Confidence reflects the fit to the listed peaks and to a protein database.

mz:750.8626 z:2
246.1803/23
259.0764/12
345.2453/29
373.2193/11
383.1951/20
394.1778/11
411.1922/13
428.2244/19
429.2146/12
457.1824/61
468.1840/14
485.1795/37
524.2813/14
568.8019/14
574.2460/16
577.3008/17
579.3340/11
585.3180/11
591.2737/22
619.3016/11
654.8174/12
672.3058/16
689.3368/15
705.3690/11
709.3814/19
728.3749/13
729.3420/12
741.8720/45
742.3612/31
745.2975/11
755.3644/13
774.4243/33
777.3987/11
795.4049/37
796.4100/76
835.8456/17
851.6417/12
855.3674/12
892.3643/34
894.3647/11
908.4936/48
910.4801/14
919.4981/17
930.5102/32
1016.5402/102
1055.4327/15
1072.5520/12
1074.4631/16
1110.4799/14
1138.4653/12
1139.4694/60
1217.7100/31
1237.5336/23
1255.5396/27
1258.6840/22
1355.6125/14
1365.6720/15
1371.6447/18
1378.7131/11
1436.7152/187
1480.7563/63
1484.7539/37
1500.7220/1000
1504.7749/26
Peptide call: AM[Oxidation]EHPYFYTVVK - 99%
Modified residues: oxidation on M2 | Calculated mass: 1499.7119 Da | Mass error: -0.8 ppm | Share of listed intensity explained: 56% | Backbone bonds with an ion: 8 of 11 | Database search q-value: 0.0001 | Taxon: Mus musculus | Precursor neutral mass: 1499.711 Da | Termini: one end was not made by the enzyme
Peak identities:
246.1803,y2
345.2453,y3
457.1824,a4
485.1795,b4
568.8019,y9-NH3 2+
577.3008,y9 2+
742.3612,p-NH3 2+
745.2975,b6
892.3643,b7
919.4981,y7
1016.5402,y8
1055.4327,b8
1138.4653,b9-H2O
1237.5336,b10-H2O
1255.5396,b10
1365.6720,y11-CH4SO
1500.7220,p

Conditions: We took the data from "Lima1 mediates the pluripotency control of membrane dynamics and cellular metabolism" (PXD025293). The sample was sourced from Mus musculus. Experimental condition: treatment: proximity-dependent biotinylation of Lima1 interactors; extract: anti-biotin antibody enrichment of biotinylated peptides. The sample was digested using trypsin. The data come from timsTOF Pro. The software merged each recognised isotope cluster into one peak at charge 1.